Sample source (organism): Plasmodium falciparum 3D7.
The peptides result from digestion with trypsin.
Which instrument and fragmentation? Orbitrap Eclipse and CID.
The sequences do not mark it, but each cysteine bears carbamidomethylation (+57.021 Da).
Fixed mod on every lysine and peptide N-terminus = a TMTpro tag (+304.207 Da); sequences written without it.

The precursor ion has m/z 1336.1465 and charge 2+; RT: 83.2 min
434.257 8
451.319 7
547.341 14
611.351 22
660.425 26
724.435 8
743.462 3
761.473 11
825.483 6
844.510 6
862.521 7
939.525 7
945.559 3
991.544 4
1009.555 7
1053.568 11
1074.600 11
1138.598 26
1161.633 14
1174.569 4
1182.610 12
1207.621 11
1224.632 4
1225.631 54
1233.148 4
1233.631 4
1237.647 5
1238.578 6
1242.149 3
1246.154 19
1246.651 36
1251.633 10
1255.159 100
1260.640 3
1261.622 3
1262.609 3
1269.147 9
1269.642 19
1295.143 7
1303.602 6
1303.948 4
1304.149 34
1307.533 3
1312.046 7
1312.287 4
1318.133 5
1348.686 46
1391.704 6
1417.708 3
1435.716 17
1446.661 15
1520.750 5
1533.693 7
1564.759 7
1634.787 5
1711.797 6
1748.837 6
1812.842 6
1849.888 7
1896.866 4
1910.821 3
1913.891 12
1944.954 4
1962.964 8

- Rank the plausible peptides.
  * EIITTM[Oxidation]ESPS[Phospho]ENNTICK, probability 99%

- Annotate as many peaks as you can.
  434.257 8 b1
451.319 7 y1
547.341 14 b2
611.351 22 y2
660.425 26 b3
724.435 8 y3
743.462 3 b4-H2O
761.473 11 b4
825.483 6 y4
844.510 6 b5-H2O
862.521 7 b5
939.525 7 y5
945.559 3 b6-CH4SO
991.544 4 b6-H2O
1009.555 7 b6
1053.568 11 y6
1074.600 11 b7-CH4SO
1138.598 26 b7
1161.633 14 b8-CH4SO
1174.569 4 none
1182.610 12 y7
1207.621 11 b8-H2O
1224.632 4 none
1225.631 54 b8
1233.148 4 none
1233.631 4 none
1237.647 5 none
1238.578 6 none
1242.149 3 none
1246.154 19 none
1246.651 36 none
1251.633 10 y8-H3PO4
1255.159 100 none
1260.640 3 none
1261.622 3 none
1262.609 3 none
1269.147 9 none
1269.642 19 none
1295.143 7 none
1303.602 6 none
1303.948 4 none
1304.149 34 prec-CH4SO++
1307.533 3 none
1312.046 7 none
1312.287 4 none
1318.133 5 none
1348.686 46 y9-H3PO4
1391.704 6 b10-H3PO4
1417.708 3 none
1435.716 17 y10-H3PO4
1446.661 15 y9
1520.750 5 b11-H3PO4
1533.693 7 y10
1564.759 7 y11-H3PO4
1634.787 5 b12-H3PO4
1711.797 6 y12-H3PO4
1748.837 6 b13-H3PO4
1812.842 6 y13-H3PO4
1849.888 7 b14-H3PO4
1896.866 4 none
1910.821 3 y13
1913.891 12 y14-H3PO4
1944.954 4 none
1962.964 8 b15-H3PO4

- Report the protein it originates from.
  Uncharacterized protein (PF3D7_1237500, Q8I548), residues 774 to 790.